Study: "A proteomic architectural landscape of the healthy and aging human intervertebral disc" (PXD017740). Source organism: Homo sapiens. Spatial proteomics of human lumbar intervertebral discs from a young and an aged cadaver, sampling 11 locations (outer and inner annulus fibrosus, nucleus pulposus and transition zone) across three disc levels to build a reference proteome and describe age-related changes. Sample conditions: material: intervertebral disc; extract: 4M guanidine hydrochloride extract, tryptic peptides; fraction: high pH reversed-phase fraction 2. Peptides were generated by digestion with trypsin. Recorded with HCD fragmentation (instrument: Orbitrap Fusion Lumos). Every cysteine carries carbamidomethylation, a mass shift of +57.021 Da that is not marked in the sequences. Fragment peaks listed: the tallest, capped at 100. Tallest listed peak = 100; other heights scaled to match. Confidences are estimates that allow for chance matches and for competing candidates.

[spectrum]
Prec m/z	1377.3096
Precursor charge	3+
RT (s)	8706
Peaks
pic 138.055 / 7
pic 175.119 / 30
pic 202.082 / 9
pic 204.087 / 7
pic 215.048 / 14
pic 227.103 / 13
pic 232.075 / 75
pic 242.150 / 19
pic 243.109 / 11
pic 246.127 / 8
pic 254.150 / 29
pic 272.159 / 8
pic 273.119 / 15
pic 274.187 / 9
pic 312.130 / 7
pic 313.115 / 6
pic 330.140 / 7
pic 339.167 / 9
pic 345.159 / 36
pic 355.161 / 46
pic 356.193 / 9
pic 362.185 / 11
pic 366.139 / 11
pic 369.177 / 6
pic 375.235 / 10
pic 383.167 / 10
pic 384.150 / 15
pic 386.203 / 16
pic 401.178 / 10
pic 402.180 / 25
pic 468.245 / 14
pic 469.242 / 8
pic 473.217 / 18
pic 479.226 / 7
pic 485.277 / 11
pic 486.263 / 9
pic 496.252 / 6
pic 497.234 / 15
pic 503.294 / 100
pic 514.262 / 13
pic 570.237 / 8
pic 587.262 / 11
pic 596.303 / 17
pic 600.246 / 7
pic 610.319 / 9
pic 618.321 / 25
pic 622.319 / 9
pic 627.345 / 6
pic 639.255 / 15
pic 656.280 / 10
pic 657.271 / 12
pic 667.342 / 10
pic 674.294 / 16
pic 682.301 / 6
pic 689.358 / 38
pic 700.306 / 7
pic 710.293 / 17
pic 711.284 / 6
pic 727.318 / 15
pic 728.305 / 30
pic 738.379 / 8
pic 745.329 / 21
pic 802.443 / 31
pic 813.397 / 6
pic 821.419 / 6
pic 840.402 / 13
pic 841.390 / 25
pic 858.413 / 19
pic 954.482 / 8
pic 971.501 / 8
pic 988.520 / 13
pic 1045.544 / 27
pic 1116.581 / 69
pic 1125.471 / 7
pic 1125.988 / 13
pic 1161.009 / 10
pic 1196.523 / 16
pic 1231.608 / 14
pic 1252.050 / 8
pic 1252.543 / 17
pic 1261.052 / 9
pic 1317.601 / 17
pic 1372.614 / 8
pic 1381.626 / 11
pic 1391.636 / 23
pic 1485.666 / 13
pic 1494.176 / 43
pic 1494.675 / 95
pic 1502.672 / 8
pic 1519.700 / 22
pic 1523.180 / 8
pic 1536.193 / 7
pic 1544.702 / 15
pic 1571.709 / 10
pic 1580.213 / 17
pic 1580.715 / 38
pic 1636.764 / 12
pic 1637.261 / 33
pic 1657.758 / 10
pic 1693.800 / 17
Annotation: y1 +R (175.119); y2 +V (274.187); y3 +T (375.235); y4 +Q (503.294); y5 +D (618.321); y6 +A (689.358); y7 +L (802.443); y8 +W (988.520); y9 +G (1045.544); y10 +A (1116.581); y11 +D (1231.608); y12 +C (1391.636); y13 +Q (1519.700); y20(2+) (1161.009); y21(2+) +A (1196.523); y26(2+) (1494.176); y27(2+) +T (1544.702); y28(2+) +A (1580.213); y29(2+) +I (1636.764); b2 +AC (232.075); b3 +L (345.159); b4 +Q (473.217); b5 +N (587.262); b6 +S (674.294); b7 +A (745.329); b8 +I (858.413); b9 +I (971.501); b29(2+) (1571.709); y4-NH3 (486.263); y13-NH3 (1502.672); y22-NH3(2+) (1252.050); y24-NH3(2+) (1372.614); y26-NH3(2+) (1485.666); y27-NH3(2+) (1536.193); b5-NH3 (570.237); b6-H2O (656.280); b6-NH3 (657.271); b7-H2O (727.318); b7-NH3 (728.305); b8-H2O (840.402); b8-NH3 (841.390); NS internal (202.082); PE internal (227.103); LQ internal (242.150); QN internal (243.109); SAI-H2O internal (254.150); SAI internal (272.159); NSA internal (273.119); QNS-H2O internal (312.130); QNS internal (330.140); PEQ internal (355.161); LQN internal (356.193); NSAI internal (386.203); QNSA internal (401.178); CLQ internal (402.180); PEQL internal (468.245); PEQLQ internal (596.303); PEQLQA internal (667.342); y22-NH3(2+) M+1 (1252.543); y26(2+) M+1 (1494.675); y28(2+) M+1 (1580.715); y29(2+) M+1 (1637.261)
Candidate peptides:
#1 ACLQNSAIIATPEQLQAAYED[-18.0106]GFHQCDAGWLADQTVR	tentative
#2 ACLQNSAIIATPEQLQAAYE[-18.0106]DGFHQCDAGWLADQTVR	speculative
The peaks do not settle the modification site.